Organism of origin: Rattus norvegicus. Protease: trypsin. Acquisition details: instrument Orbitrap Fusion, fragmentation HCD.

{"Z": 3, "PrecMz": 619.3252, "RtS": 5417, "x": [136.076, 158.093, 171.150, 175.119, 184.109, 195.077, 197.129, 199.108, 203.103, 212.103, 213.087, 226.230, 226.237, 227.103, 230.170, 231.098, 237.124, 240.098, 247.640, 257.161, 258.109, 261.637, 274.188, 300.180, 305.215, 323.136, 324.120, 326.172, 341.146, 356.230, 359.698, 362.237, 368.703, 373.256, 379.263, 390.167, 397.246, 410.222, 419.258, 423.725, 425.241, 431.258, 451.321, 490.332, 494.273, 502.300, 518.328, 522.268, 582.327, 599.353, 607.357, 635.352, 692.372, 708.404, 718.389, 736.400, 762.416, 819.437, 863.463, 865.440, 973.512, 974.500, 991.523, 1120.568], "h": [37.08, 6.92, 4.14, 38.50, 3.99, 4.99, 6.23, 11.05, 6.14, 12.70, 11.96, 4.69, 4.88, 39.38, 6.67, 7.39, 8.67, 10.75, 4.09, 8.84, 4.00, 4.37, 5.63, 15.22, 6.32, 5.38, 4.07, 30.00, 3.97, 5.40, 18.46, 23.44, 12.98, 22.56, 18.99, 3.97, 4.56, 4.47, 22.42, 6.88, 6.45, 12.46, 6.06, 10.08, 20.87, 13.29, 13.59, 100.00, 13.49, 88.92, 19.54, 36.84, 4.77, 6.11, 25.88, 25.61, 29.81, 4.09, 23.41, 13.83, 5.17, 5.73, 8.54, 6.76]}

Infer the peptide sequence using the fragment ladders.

For precursor m/z 619.3252 and charge 3+: neutral mass 1854.954 Da.

y series, read from the C-terminus, starting from water plus a proton (19.018):
y1 175.119: +156.101 = R
y2 274.188: +99.069 = V
y3 373.256: +99.068 = V
y4 502.300: +129.044 = E
y5 599.353: +97.053 = P
y6 762.416: +163.063 = Y
y7 863.463: +101.047 = T
y8 991.523: +128.060 = Q
y9 1120.568: +129.045 = E
Difference between MH+ and the last y ion: 735.39 = residues not identified by this step

From a start of one proton (1.007), the b ions read from the N-terminal end:
b1 362.237: +361.230 = G with the terminal +304.21
b2 522.268: +160.031 = C(+57.02)
b3 635.352: +113.084 = L/I
b4 736.400: +101.048 = T
b5 865.440: +129.040 = E

Sequence matched: (+304.21)-GC(+57.02)LTEQTYPEVVR (theoretical mass 1854.947 Da). The ladders do not distinguish L from I.

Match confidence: 99%
Fragment matches: 522.268 = b2, 599.353 = y5, 227.103 = int. PE, 175.119 = y1, 136.076 = imm Y, 635.352 = b3, 326.172 = int. PEV, 762.416 = y6, 718.389 = b4-H2O, 736.400 = b4, 362.237 = b1, 863.463 = y7, 373.256 = y3, 494.273 = a2, 607.357 = a3, 300.180 = y5 2+, 865.440 = b5, 582.327 = y5-NH3, 502.300 = y4, 213.087 = int. TE-H2O, 199.108 = int. PE-CO, 240.098 = int. EQ-H2O, 257.161 = y2-NH3, 991.523 = y8, 231.098 = int. TE, 158.093 = y1-NH3, 423.725 = y7-NH3 2+, 1120.568 = y9, 425.241 = int. PEVV, 305.215 = whole tag, 203.103 = int. TE-CO, 708.404 = a4, 974.500 = y8-NH3, 274.188 = y2, 356.230 = y3-NH3, 973.512 = y8-H2O, 258.109 = int. EQ, 390.167 = int. YPE